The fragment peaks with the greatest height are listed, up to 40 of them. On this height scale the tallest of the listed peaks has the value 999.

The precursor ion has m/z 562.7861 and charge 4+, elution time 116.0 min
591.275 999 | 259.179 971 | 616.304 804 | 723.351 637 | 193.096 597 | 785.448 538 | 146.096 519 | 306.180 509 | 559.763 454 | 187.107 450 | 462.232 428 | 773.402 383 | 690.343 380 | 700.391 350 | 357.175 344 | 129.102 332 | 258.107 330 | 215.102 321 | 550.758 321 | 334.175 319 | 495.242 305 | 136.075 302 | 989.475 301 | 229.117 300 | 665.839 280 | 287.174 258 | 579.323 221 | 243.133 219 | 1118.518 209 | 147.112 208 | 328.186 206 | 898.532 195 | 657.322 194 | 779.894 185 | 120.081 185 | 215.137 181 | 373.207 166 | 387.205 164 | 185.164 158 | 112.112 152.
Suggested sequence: (cam)-YLQEVIDVLETDGHFREK [likely, 75%] / something else [long shot, 25%]
Fragment assignments:
591.275 999 [b4] | 259.179 971 [?] | 616.304 804 [y10++] | 723.351 637 [y12++] | 193.096 597 [a1] | 785.448 538 [?] | 146.096 519 [?] | 306.180 509 [a2] | 559.763 454 [y9++] | 187.107 450 [internal-DV-CO] | 462.232 428 [b3] | 773.402 383 [y6] | 690.343 380 [b5] | 700.391 350 [?] | 357.175 344 [internal-QEV] | 129.102 332 [y1-H2O] | 258.107 330 [internal-QE] | 215.102 321 [internal-DV] | 550.758 321 [y9-H2O++] | 334.175 319 [b2] | 495.242 305 [y8++] | 136.075 302 [immonium Y] | 989.475 301 [y8] | 229.117 300 [internal-EV] | 665.839 280 [y11++] | 287.174 258 [?] | 579.323 221 [y4] | 243.133 219 [internal-LE] | 1118.518 209 [y9] | 147.112 208 [y1] | 328.186 206 [internal-VID] | 898.532 195 [?] | 657.322 194 [y11-NH3++] | 779.894 185 [y13++] | 120.081 185 [immonium F] | 215.137 181 [internal-LE-CO] | 373.207 166 [?] | 387.205 164 [y6++] | 185.164 158 [?] | 112.112 152 [?].

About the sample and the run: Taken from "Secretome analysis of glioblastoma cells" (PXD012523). The sample was obtained from Homo sapiens. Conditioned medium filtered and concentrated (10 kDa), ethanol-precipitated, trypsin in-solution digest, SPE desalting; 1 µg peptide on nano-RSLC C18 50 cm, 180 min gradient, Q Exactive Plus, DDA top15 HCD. Recorded for this sample: strain: LN308 glioblastoma cell line; material: conditioned medium (secretome); medium: serum-free DMEM; extract: ethanol-precipitated proteins, tryptic digest. Proteolytic enzyme: trypsin. For these spectra the fragmentation method was HCD.